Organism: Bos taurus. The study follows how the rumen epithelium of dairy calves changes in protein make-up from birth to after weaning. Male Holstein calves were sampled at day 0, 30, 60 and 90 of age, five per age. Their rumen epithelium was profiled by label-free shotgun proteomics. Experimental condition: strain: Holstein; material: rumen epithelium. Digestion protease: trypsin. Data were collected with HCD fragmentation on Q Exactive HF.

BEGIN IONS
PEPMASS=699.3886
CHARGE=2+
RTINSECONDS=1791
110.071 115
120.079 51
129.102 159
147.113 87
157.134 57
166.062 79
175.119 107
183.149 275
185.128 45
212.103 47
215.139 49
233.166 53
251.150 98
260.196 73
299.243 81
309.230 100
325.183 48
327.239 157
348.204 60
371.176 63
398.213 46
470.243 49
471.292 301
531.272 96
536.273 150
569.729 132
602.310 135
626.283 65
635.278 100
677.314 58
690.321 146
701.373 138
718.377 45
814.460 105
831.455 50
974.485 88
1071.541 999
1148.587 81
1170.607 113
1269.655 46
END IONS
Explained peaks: 175.12 y1 +R, 531.27 y5, 602.31 y6 +A, 701.37 y7 +V, 814.46 y8 +L, 974.49 y9 +C[Carbamidomethyl], 1071.54 y10 +P, 536.27 y10++, 1170.61 y11 +V, 1269.66 y12 +V, 327.24 b3 +KVV, 309.23 b3-H2O, 299.24 a3, 371.18 internal PC[Carbamidomethyl]L, 470.24 internal VPC[Carbamidomethyl]L
Potential peptides:
  KVVPC[Carbamidomethyl]LVAPMAGR (0.99)
PTMs: carbamidomethylation on C5; Molecular formula: C61H108N18O15S2; Matched intensity: 51%; Bond coverage: 9 of 12; Source protein: Filamin B (FLNB, E1BKX7); Residues: 987-999; Species: Bos taurus; Observed mass: 1396.763 Da